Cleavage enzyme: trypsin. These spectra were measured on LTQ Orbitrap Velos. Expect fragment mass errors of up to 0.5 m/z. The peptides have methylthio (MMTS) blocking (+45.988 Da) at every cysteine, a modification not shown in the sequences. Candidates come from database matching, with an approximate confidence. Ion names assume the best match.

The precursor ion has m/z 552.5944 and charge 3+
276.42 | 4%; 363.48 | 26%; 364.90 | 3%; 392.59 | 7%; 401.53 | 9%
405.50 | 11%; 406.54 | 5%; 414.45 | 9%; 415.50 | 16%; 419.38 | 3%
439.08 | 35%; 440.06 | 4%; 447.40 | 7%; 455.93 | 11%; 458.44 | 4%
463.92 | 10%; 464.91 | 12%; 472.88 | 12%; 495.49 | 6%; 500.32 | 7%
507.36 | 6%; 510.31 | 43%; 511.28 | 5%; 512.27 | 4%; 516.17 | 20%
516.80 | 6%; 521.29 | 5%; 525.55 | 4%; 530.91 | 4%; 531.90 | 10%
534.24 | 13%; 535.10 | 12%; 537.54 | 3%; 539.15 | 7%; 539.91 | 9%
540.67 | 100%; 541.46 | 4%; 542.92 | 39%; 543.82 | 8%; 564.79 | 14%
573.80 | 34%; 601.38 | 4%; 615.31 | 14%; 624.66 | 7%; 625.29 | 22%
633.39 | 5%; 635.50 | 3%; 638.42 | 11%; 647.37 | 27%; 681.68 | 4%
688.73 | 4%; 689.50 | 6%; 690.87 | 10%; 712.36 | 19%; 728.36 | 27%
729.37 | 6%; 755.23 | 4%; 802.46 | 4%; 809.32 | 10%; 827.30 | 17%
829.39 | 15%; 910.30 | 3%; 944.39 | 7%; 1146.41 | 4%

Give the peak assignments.
m/z 510.31: y4
m/z 625.29: y5 +D
m/z 712.36: y6 +S
m/z 827.30: y7 +D
m/z 414.45: y7^2+
m/z 464.91: y8^2+ +T
m/z 521.29: y9^2+ +L
m/z 635.50: y11^2+ +LD
m/z 500.32: b4
m/z 615.31: b5 +D
m/z 728.36: b6 +L
m/z 829.39: b7 +T
m/z 415.50: b7^2+
m/z 944.39: b8 +D
m/z 472.88: b8^2+
m/z 516.17: b9^2+ +S
m/z 1146.41: b10 +D
m/z 573.80: b10^2+
m/z 647.37: b11^2+ +F
m/z 809.32: y7-H2O
m/z 455.93: y8-H2O^2+
m/z 463.92: b8-H2O^2+
m/z 564.79: b10-H2O^2+
m/z 638.42: b11-H2O^2+
m/z 690.87: b12^2+ or y12-H2O^2+
m/z 511.28: y4 isotope
m/z 729.37: b6 isotope

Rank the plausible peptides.
KEELDLTDSDFSTR - secure

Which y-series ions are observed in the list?
y4, y5, y6, y7, y8, y9 and y11.

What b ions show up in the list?
b4, b5, b6, b7, b8, b9, b10 and b11.

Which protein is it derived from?
Protein disulfide-isomerase (BEMITA_LOCUS10188, A0A9P0F4F9), residues 20 to 33.